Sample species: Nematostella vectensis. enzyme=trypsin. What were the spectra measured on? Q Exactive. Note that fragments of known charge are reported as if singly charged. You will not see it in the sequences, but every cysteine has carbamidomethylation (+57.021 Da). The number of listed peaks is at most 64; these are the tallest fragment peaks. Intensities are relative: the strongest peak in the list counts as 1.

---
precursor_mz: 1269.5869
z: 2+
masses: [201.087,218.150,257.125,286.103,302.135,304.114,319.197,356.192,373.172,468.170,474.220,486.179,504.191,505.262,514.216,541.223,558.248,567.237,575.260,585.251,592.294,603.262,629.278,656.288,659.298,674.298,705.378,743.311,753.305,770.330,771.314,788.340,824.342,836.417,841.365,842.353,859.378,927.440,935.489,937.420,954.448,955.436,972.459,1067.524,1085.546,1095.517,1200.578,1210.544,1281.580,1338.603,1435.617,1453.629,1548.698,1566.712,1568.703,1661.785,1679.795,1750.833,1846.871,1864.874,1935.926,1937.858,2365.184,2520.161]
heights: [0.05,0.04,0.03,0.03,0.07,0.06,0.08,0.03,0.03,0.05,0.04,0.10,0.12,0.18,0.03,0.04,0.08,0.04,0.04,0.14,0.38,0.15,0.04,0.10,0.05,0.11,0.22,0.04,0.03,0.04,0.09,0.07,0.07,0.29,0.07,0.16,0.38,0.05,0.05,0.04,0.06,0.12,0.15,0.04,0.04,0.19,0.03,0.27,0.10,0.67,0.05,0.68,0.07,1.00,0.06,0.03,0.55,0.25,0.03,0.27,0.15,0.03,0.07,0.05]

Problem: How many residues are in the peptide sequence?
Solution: It contains 25 residues.

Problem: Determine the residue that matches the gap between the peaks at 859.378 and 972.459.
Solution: The peaks are 113.081 apart, matching leucine or isoleucine (L/I) with residue mass 113.084.

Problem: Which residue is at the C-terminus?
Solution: K (lysine).

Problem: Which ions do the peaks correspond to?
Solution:
218.150 → y2
319.197 → y3
505.262 → y5
592.294 → y6
705.378 → y7
836.417 → y8
935.489 → y9
1095.517 → y10
1210.544 → y11
1281.580 → y12
1338.603 → y13
1453.629 → y14
1566.712 → y15
1679.795 → y16
1750.833 → y17
1864.874 → y18
1935.926 → y19
201.087 → b2
302.135 → b3
504.191 → b5
603.262 → b6
674.298 → b7
788.340 → b8
859.378 → b9
972.459 → b10
1085.546 → b11
1200.578 → b12
1435.617 → y14-H2O
1548.698 → y15-H2O
1661.785 → y16-H2O
1846.871 → y18-H2O
486.179 → b5-H2O
585.251 → b6-H2O
656.288 → b7-H2O
770.330 → b8-H2O
771.314 → b8-NH3
841.365 → b9-H2O
842.353 → b9-NH3
954.448 → b10-H2O
955.436 → b10-NH3
257.125 → int. ANA
286.103 → int. TSD-H2O
304.114 → int. TSD
356.192 → int. VANA
373.172 → int. SDVA

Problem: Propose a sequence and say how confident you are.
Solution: AETSDVANAILDGADCVMLSGETAK (0.99)

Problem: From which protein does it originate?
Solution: Pyruvate kinase (NEMVEDRAFT_v1g157664, A7RER9), residues 338 to 362.

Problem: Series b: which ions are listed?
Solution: b2, b3, b5, b6, b7, b8, b9, b10, b11 and b12.